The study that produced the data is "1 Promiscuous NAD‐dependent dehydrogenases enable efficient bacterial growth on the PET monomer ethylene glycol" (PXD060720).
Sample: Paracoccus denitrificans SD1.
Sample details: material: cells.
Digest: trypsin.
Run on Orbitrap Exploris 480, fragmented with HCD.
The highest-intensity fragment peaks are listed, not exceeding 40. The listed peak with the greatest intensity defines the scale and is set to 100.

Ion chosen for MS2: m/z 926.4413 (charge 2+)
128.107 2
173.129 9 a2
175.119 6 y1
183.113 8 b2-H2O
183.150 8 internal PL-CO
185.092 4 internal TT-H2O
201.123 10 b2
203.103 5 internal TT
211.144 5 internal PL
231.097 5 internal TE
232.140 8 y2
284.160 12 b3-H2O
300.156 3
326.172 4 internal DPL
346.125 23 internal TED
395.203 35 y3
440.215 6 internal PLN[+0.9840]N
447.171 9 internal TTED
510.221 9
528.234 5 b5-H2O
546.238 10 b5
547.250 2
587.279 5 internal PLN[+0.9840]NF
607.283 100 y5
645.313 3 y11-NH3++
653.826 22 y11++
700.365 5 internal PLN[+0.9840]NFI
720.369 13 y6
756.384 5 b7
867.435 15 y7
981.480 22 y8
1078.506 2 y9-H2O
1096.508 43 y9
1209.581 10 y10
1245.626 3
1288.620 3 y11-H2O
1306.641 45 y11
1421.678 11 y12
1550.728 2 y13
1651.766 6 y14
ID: VTTEDPLN[+0.9840]NFIPDYGR
Assignment confidence: 0.98
Theoretical neutral mass: 1850.8687 Da | Cleavages seen: 13 of 15 | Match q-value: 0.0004 | Source protein: Pyruvate carboxylase (Pden_4144, A1B9L4) | Observed mass: 1850.868 Da